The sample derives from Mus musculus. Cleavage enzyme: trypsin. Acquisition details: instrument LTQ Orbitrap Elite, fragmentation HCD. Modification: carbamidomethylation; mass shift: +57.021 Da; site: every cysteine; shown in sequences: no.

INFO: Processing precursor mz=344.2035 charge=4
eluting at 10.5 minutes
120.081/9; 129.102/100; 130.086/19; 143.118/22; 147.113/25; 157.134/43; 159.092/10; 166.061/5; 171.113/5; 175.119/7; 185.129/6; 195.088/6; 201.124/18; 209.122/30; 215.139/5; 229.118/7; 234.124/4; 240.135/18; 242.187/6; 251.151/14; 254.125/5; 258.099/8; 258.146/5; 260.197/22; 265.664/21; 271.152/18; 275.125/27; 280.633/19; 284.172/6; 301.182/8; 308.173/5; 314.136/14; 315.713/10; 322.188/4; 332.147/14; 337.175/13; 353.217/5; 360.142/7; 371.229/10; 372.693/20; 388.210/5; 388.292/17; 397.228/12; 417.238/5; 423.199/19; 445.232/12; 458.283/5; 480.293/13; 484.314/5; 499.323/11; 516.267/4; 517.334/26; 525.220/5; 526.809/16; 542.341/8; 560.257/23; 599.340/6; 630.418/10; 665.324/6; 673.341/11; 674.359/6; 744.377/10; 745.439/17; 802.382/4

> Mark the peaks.
y1-H2O at 129.102, y1-NH3 at 130.086, y1 at 147.113, a2 at 157.134, b2 at 185.129, y2-H2O at 242.187, y2 at 260.197, int(HGI) at 308.173, y5 2+ at 315.713, b3 at 322.188, int(HHG) at 332.147, int(LEK-H2O) at 353.217, int(LEK) at 371.229, b7 2+ at 372.693, int(LHH) at 388.210, y3 at 388.292, y10 3+ at 397.228, int(HGID) at 423.199, int(LHHG) at 445.232, y8 2+ at 458.283, int(LEKI) at 484.314, y4-H2O at 499.323, b5 at 516.267, y4 at 517.334, y9 2+ at 526.809, y5 at 630.418, b7 at 744.377, y6 at 745.439

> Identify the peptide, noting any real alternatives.
ALHHGIDLEKIK
Probability: 0.99